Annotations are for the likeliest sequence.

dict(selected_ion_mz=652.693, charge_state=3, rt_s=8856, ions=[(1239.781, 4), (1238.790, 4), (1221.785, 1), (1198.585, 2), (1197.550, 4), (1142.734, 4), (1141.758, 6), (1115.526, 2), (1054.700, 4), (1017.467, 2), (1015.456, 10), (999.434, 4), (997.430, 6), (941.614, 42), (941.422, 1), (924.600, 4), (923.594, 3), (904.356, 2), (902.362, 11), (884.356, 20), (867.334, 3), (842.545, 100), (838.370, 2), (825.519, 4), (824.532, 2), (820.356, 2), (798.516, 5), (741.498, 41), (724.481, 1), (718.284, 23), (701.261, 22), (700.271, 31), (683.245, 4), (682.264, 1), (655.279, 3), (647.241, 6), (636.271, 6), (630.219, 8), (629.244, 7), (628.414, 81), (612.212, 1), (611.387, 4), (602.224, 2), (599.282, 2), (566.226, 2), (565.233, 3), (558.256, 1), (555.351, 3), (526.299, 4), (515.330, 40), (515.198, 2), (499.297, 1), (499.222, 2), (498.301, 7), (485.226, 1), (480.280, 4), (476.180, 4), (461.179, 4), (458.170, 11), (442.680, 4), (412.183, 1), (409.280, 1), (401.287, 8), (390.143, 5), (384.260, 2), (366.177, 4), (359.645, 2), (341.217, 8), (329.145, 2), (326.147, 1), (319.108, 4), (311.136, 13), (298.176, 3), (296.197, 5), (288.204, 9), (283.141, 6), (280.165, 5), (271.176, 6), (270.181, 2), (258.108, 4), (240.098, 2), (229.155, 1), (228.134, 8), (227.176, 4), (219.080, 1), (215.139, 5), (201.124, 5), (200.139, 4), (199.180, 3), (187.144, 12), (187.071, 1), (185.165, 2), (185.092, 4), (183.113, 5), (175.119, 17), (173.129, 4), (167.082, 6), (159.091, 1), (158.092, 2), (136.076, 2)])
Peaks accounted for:
175.119	y1
288.204	y2
401.287	y3
515.330	y4
628.414	y5
741.498	y6
842.545	y7
941.614	y8
1054.700	y9
1238.790	y11
187.071	b2
258.108	b3
329.145	b4
476.180	b5
647.241	b7
718.284	b8
902.362	b10
1015.456	b11
158.092	y1-17
271.176	y2-17
384.260	y3-17
498.301	y4-17
611.387	y5-17
824.532	y7-18
825.519	y7-17
240.098	b3-18
311.136	b4-18
412.183	b5-64
458.170	b5-18
630.219	b7-17
700.271	b8-18
701.261	b8-17
838.370	b10-64
884.356	b10-18
1197.550	b13-18
167.082	internal PS-18
173.129	internal SI-28
183.113	internal SI-18
185.092	internal PS
187.144	internal TI-28
199.180	internal IL-28
200.139	internal LN-28
201.124	internal SI
215.139	internal TI
219.080	internal AM[Oxidation]
227.176	internal IL
228.134	internal LN
280.165	internal PSI-18
283.141	internal NAP
298.176	internal PSI
319.108	internal M[Oxidation]GN
341.217	internal ILN
390.143	internal AM[Oxidation]GN
Call: EGAAM[Oxidation]GNAPSIVTILNLIR
Match confidence: 99%
PTMs: oxidation on M5
Chemical formula: C84H146N24O27S
Theoretical neutral mass: 1955.0510 Da
Share of listed intensity explained: 83%
Bonds covered: 15 of 18
Protein match: EF-hand domain-containing protein (MEDL_53384, A0A8S3UAI9)
Residues: 280-298
Precursor neutral mass: 1955.057 Da
Order not fixed by the main ion series: E1-G2, G6-N7, P9-S10

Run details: The sample was obtained from Mytilus edulis. Proteins were cut into peptides with trypsin. The spectra were recorded on Q Exactive.